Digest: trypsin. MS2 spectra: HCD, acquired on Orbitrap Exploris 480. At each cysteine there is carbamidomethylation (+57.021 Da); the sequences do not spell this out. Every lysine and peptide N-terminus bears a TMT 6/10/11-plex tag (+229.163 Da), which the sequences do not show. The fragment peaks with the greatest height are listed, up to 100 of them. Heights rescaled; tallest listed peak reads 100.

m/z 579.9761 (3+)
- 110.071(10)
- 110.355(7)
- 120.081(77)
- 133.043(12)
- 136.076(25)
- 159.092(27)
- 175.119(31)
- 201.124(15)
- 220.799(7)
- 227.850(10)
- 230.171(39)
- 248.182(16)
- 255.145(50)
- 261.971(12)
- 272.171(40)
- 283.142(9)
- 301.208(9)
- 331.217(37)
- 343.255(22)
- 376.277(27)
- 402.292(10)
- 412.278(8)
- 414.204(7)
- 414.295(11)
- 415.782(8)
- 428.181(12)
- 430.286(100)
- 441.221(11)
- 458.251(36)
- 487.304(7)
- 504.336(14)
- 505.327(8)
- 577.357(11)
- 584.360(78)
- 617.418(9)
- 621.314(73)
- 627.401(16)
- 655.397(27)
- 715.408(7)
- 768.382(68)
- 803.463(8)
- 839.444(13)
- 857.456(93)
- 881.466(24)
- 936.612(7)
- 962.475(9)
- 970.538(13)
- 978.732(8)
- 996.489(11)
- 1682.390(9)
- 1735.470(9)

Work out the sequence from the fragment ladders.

The neutral mass of the precursor (m/z 579.9761, 3+) is 1736.906 Da.

The y ions, taken from the C-terminus, build up from water plus a proton (19.018):
y1 175.119: +156.101 = R
y2 272.171: +97.052 = P
y3 458.251: +186.080 = W
y4 621.314: +163.063 = Y
y5 768.382: +147.068 = F
y6 881.466: +113.084 = L/I
y7 996.489: +115.023 = D
What is left from the last y ion to MH+: 741.42 = an unread stretch

b fragments, read from the N-terminus, starting with one proton (1.007):
b1 331.217: +330.210 = T with the terminal +229.16
b2 430.286: +99.069 = V
b4 584.360: +154.074 = a gap that could be G + P
b5 655.397: +71.037 = A
b7 857.456: +202.059 = a gap that could be A + M, or D + S
b8 970.538: +113.082 = L/I

Between the cleavages of b 655.397 and y 996.489, by the precursor mass: 87.04 = S

From these steps alone: TV[154.074]ASDLFYWPR. Mass does not tell L from I, so L stands for either.

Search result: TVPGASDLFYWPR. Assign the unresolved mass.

154.074 Da is PG, whose residues add up to 154.074.
Calculated mass 1736.909 Da; observed 1736.906 Da.

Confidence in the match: 99%
Identified fragments: b2 (430.286), b7 (857.456), b4 (584.360), Imm-F (120.081), y4 (621.314), y5 (768.382), y2-NH3 (255.145), y2 (272.171), whole tag (230.171), b1 (331.217), y3 (458.251), y1 (175.119), b5 (655.397), Imm-W (159.092), Imm-Y (136.076), y6 (881.466), a5 (627.401), b7-H2O (839.444), b8 (970.538), y3-NH3 (441.221), y7 (996.489), a2 (402.292), b2-H2O (412.278)